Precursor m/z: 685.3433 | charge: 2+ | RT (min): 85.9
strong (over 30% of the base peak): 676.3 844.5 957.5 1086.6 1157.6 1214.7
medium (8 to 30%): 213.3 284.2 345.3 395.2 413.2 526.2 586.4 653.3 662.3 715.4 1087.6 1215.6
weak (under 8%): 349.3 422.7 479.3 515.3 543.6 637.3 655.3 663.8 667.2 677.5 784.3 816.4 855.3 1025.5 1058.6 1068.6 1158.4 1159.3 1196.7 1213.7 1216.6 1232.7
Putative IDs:
- (tmt)-DGLAEEIEAGH (99%)
PTMs: a TMT 6/10/11-plex tag on the N-terminus
Precursor error: -0.3 ppm
Share of listed intensity explained: 85%
Cleavages seen: 9 of 10
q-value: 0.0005
Measured neutral mass: 1368.672 Da
Peptide ends: one end was not made by the enzyme
Fragment ions: 213.3 [y(2)], 284.2 [y(3)], 345.3 [b(1)], 395.2 [y(4)-H2O], 413.2 [y(4)], 515.3 [b(3)], 526.2 [y(5)], 586.4 [b(4)], 637.3 [y(6)-H2O], 655.3 [y(6)], 676.3 [precursor-H2O^2], 715.4 [b(5)], 784.3 [y(7)], 816.4 [a(6)], 844.5 [b(6)], 855.3 [y(8)], 957.5 [b(7)], 1025.5 [y(10)], 1058.6 [a(8)], 1068.6 [b(8)-H2O], 1086.6 [b(8)], 1087.6 [b(8)+i], 1157.6 [b(9)], 1196.7 [b(10)-H2O], 1214.7 [b(10)], 1215.6 [b(10)+i]

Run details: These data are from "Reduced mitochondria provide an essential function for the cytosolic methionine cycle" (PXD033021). Sample organism: Paratrimastix pyriformis. Experimental condition: material: cells; tmt channels: differential centrifugation subcellular fractions (LOPIT). The proteins underwent trypsin digestion. MS2 spectra: CID, acquired on Orbitrap Fusion. Expect fragment mass errors of up to 0.5 m/z.